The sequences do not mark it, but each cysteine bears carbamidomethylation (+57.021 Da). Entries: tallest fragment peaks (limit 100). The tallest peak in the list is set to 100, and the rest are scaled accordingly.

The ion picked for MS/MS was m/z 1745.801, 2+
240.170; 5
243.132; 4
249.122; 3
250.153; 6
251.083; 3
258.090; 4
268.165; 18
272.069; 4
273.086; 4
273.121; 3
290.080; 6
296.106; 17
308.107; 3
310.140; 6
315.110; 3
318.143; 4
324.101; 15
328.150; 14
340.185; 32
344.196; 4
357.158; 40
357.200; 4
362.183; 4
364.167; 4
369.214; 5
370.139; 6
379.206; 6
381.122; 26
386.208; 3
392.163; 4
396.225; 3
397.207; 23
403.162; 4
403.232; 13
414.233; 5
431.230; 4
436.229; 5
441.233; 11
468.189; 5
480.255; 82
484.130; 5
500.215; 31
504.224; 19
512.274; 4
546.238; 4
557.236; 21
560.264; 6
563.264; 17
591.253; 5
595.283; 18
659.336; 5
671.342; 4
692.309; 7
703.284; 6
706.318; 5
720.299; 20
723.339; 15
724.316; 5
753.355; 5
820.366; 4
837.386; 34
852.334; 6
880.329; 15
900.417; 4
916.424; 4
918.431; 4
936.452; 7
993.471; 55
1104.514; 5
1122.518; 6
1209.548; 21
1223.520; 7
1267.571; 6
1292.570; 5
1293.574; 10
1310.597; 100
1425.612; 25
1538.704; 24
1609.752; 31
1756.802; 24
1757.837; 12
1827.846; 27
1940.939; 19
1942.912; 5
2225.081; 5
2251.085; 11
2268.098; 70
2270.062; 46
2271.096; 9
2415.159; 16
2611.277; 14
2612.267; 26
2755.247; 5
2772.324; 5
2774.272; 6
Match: CYGPLECPVFPTELAFALDTSEGVNQDTFGR
Confidence: 99%
Runners-up: n/a
Chemical formula: C154H228N38O51S2; Monoisotopic mass: 3489.5857 Da; Intensity explained: 81%; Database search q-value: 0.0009; Organism: Homo sapiens; Measured neutral mass: 3489.587 Da; Peptide ends: one end was not made by the enzyme
Assigned peaks: y_3 = 379.21 | y_4 = 480.26 | y_5 = 595.28 | y_6 = 723.34 | y_7 = 837.39 | y_8 = 936.45 | y_9 = 993.47 | y_10 = 1122.52 | y_11 = 1209.55 | y_12 = 1310.60 | y_13 = 1425.61 | y_14 = 1538.70 | y_15 = 1609.75 | y_16 = 1756.80 | y_17 = 1827.85 | y_18 = 1940.94 | y_21 = 2268.10 | y_22 = 2415.16 | y_24 = 2611.28 | b_2 = 324.10 | b_3 = 381.12 | b_5 = 591.25 | b_6 = 720.30 | b_7 = 880.33 | b_10 = 1223.52 | y_3-NH3 = 362.18 | y_6-NH3 = 706.32 | y_7-NH3 = 820.37 | y_8-H2O = 918.43 | y_10-H2O = 1104.51 | y_12-H2O = 1292.57 | y_12-NH3 = 1293.57 | a_2 = 296.11 | a_5 = 563.26 | a_6 = 692.31 | a_7 = 852.33 | int(LE) = 243.13 | int(TF) = 249.12 | int(CP) = 258.09 | int(GPL) = 268.17 | int(EC-H2O) = 272.07 | int(EC) = 290.08 | int(PTE-H2O) = 310.14 | int(YGP) = 318.14 | int(PTE) = 328.15 | int(PLE) = 340.19 | int(PVF) = 344.20 | int(CPV) = 357.16 | int(GPLE) = 397.21 | int(LEC) = 403.16 | int(LAFA) = 403.23 | int(YGPL) = 431.23 | int(PTEL) = 441.23 | int(PLEC) = 500.22 | int(CPVF) = 504.22 | int(PTELA) = 512.27 | int(PTELAF) = 659.34 | int(PVFPTE) = 671.34 | y_24 iso1 = 2612.27

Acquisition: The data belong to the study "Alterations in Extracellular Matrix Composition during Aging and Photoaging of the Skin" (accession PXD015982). The analysed material came from Homo sapiens. Conditions of this sample: material: skin, inner arm (sun-protected). The proteins were cleaved with trypsin. Acquisition instrument: LTQ Orbitrap Velos.